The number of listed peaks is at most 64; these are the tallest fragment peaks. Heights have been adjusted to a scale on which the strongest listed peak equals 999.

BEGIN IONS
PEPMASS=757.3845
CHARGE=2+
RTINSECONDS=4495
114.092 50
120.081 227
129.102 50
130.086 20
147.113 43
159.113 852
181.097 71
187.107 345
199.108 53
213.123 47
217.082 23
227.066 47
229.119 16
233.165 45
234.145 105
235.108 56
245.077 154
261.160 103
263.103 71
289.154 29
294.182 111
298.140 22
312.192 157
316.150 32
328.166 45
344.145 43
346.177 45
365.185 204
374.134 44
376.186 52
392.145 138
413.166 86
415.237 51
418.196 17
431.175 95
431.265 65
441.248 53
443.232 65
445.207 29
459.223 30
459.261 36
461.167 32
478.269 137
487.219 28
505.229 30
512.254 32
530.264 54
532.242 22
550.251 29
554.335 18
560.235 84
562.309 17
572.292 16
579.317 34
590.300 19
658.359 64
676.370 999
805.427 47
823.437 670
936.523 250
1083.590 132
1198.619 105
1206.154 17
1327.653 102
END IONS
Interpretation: SVEDFLFPTIMSK
Estimated probability: 99%
Alternative assignments: none in contention
Modifications: none
Formula: C70H108N14O21S
Monoisotopic mass: 1512.7534 Da
Backbone bonds with an ion: 11 of 12
Ion assignments: 147.113 y1+, 234.145 y2+, 365.185 y3+, 478.269 y4+, 579.317 y5+, 676.370 y6+, 823.437 y7+, 936.523 y8+, 1083.590 y9+, 1198.619 y10+, 1327.653 y11+, 187.107 b2+, 316.150 b3+, 431.175 b4+, 129.102 y1-H2O+, 130.086 y1-NH3+, 658.359 y6-H2O+, 805.427 y7-H2O+, 298.140 b3-H2O+, 413.166 b4-H2O+, 560.235 b5-H2O+, 159.113 a2+, 181.097 int PT-H2O, 199.108 int PT, 217.082 int ED-CO, 227.066 int ED-H2O, 229.119 int VE, 233.165 int FL-CO, 235.108 int DF-CO, 245.077 int ED, 261.160 int FL, 263.103 int DF, 294.182 int PTI-H2O, 312.192 int PTI, 328.166 int FPT-H2O, 344.145 int VED, 346.177 int FPT, 374.134 int EDF-H2O, 376.186 int DFL, 392.145 int EDF, 443.232 int PTIM, 459.261 int LFPT, 505.229 int EDFL, 530.264 int PTIMS, 120.081 immonium F

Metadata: The sample derives from Schistosoma mansoni. Recorded for this sample: material: esophageal fragment; time: adult, 45 days after mouse infection. The peptides result from digestion with trypsin.